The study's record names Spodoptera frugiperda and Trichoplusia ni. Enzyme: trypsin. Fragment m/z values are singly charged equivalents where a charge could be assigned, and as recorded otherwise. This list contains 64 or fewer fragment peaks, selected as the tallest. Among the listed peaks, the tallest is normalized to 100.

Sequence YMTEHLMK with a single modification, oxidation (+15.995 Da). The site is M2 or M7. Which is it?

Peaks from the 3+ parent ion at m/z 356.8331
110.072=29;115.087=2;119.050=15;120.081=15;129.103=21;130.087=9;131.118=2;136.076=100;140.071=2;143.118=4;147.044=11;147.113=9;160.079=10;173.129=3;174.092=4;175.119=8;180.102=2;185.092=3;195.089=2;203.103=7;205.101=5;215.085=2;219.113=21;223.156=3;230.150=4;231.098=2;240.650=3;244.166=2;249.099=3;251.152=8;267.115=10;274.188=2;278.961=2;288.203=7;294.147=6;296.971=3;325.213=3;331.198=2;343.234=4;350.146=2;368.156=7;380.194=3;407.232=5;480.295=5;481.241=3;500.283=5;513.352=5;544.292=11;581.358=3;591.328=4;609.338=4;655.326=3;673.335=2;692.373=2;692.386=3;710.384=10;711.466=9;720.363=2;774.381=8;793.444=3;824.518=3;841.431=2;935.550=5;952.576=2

Site assignment: M7 (YMTEHLM[Oxidation]K). Agreement with y2 at 294.147, y4 at 544.292 and y6 at 774.381 is found for M7 but not for M2.

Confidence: 0.99
Annotation:
136.08 → imm. Y
110.07 → imm. H
129.10 → y1-18
544.29 → y4
710.38 → y6-64
267.12 → a2
147.11 → y1
130.09 → y1-17
251.15 → int HL
774.38 → y6
203.10 → int TE-28
368.16 → int TEH
294.15 → y2
407.23 → y3
480.30 → y4-64
609.34 → y5-64
343.23 → y3-64
230.15 → y2-64
655.33 → y5-18
481.24 → int TEHL
380.19 → int EHL
223.16 → int HL-28
231.10 → int TE
673.34 → y5
350.15 → int TEH-18